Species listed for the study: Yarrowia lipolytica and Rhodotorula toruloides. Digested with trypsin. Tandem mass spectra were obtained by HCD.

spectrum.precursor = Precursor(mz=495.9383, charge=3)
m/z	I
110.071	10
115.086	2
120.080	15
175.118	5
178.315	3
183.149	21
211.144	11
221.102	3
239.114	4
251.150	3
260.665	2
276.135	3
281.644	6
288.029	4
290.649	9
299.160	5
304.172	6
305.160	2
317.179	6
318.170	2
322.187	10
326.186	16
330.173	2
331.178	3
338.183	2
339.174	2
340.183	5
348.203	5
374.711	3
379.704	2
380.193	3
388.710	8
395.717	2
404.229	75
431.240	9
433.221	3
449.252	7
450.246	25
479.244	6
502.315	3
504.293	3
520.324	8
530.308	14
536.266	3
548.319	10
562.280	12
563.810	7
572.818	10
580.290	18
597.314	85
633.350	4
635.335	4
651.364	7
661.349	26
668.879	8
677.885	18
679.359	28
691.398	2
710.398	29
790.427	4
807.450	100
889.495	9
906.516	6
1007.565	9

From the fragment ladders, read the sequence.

Precursor record: m/z 495.9383 | charge 3+ | neutral mass 1484.793 Da.

y ions, from the C-terminus, starting at water plus a proton (19.018):
y1 175.118: +156.100 = R
y2 322.187: +147.069 = F
y3 450.246: +128.059 = Q
y4 597.314: +147.068 = F
y5 710.398: +113.084 = L/I
y6 807.450: +97.052 = P
y7 906.516: +99.066 = V
y8 1007.565: +101.049 = T
MH+ minus the last y ion: 478.24 = a gap that this step does not resolve

From the N-terminus, the b series, with one proton (1.007) as its origin:
b? 479.244: +478.237 = a gap that this step does not resolve
b? 580.290: +101.046 = T
b? 679.359: +99.069 = V
b? 889.495: +210.136 = possibly L/I + P

That gives [478.237]TVPLFQFR; these steps do not settle the rest. Read L as L or I.

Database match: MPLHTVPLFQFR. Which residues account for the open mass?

478.237 = MPLH (calculated 478.236)
Whole peptide: calculated 1484.796 Da, measured 1484.793.

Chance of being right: 99%
Identified fragments:
m/z 175.118: y1
m/z 322.187: y2
m/z 450.246: y3
m/z 597.314: y4
m/z 299.160: y4++
m/z 710.398: y5
m/z 807.450: y6
m/z 404.229: y6++
m/z 906.516: y7
m/z 1007.565: y8
m/z 572.818: y9++
m/z 677.885: y11++
m/z 479.244: b4
m/z 580.290: b5
m/z 290.649: b5++
m/z 679.359: b6
m/z 340.183: b6++
m/z 388.710: b7++
m/z 889.495: b8
m/z 305.160: y2-NH3
m/z 433.221: y3-NH3
m/z 790.427: y6-NH3
m/z 395.717: y6-NH3++
m/z 563.810: y9-H2O++
m/z 668.879: y11-H2O++
m/z 562.280: b5-H2O
m/z 281.644: b5-H2O++
m/z 661.349: b6-H2O
m/z 331.178: b6-H2O++
m/z 379.704: b7-H2O++
m/z 651.364: a6
m/z 183.149: int. PL-CO
m/z 211.144: int. PL
m/z 221.102: int. HT-H2O
m/z 239.114: int. HT
m/z 251.150: int. LH
m/z 276.135: int. FQ
m/z 338.183: int. HTV
m/z 348.203: int. PLH
m/z 449.252: int. PLHT
m/z 548.319: int. PLHTV
m/z 110.071: imm(H)
m/z 120.080: imm(F)